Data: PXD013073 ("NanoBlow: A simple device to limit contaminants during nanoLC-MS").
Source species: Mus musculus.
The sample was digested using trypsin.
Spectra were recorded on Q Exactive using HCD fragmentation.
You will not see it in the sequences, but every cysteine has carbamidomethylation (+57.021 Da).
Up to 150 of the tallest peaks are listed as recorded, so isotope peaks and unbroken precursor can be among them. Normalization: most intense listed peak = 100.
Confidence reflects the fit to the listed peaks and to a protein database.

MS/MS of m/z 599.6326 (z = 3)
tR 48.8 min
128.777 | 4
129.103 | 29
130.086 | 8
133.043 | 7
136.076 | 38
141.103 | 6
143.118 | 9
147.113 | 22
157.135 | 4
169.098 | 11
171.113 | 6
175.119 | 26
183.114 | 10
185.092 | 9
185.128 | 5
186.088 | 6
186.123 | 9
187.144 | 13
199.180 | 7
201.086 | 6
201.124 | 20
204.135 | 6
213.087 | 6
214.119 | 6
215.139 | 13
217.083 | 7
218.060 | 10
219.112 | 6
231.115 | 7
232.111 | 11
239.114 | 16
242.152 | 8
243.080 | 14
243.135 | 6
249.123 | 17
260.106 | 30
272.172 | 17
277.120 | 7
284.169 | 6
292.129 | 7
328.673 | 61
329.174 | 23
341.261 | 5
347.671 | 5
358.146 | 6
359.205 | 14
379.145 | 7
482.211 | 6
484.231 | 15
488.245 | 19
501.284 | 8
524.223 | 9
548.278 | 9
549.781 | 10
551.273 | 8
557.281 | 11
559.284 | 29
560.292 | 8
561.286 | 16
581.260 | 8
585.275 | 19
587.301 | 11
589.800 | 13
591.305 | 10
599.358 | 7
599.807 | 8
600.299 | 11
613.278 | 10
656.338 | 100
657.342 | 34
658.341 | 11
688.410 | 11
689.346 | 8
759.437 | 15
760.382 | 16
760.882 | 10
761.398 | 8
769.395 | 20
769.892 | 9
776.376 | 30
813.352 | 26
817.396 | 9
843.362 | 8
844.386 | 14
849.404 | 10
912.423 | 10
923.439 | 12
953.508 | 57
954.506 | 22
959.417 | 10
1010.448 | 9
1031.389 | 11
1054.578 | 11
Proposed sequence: VCFAQHTPSLPAESPR
Estimated probability: 99%
PTMs: only the fixed ones | Calculated monoisotopic mass: 1795.8676 Da | Mass error: +4.7 ppm | Matched intensity: 45% | Backbone bonds with an ion: 9 of 15 | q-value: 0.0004 | Source protein: H(+)/Cl(-) exchange transporter 3 (Clcn3, P51791) | Residues: 732-747 | Organism: Mus musculus | Observed mass: 1795.876 Da | Order taken from the database: F3-T7, P8-L10
Peak assignments: immonium C(cam) (133.043), y1+ (175.119), a2+ (232.111), b2+ (260.106), y2+ (272.172), y6++ (328.673), y6++ iso1 (329.174), y3+ (359.205), CFA internal (379.145), FAQH internal (484.231), y4+ (488.245), y5+ (559.284), y5+ iso1 (560.292), y11-H2O++ (587.301), y6+ (656.338), y6+ iso1 (657.342), y6+ iso2 (658.341), y14-H2O++ (760.382), y14-H2O++ iso1 (760.882), y14++ (769.395), y14++ iso1 (769.892), b7+ (844.386), y15++ (849.404), y9+ (953.508), y9+ iso1 (954.506), b9-H2O+ (1010.448)